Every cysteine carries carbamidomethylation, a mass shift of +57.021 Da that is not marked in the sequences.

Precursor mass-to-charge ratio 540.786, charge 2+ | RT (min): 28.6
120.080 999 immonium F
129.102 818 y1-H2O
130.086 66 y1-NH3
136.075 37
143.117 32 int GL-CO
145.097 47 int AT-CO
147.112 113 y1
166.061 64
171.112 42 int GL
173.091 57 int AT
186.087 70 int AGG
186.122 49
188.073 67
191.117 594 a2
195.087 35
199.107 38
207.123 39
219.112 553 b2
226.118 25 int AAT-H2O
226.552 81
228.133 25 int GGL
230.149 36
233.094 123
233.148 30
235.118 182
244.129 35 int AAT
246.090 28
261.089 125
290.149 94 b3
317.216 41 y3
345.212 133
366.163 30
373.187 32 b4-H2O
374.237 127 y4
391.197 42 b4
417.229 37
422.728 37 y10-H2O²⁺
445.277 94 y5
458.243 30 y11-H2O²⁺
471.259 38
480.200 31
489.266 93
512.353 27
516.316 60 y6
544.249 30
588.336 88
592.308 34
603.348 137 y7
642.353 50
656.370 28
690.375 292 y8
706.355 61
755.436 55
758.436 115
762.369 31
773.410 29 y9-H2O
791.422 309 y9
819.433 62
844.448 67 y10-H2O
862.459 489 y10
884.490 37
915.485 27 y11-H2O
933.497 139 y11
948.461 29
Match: FAATSSAAGGLK
Match probability: 99%
Alternatives: none close
Elemental formula: C47H77N13O16 | Theoretical neutral mass: 1079.5611 Da | Intensity explained: 74% | From protein: DNA mismatch repair protein MutL (Ferpe_1971, H9UES6) | Species: Fervidobacterium pennivorans

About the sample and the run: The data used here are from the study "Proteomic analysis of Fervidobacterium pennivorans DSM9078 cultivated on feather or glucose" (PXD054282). This sample is of Fervidobacterium pennivorans DSM 9078 origin. Experimental condition: strain: DSM 9078; genome: CP003260. Digest: trypsin. Measured on Orbitrap Exploris 480.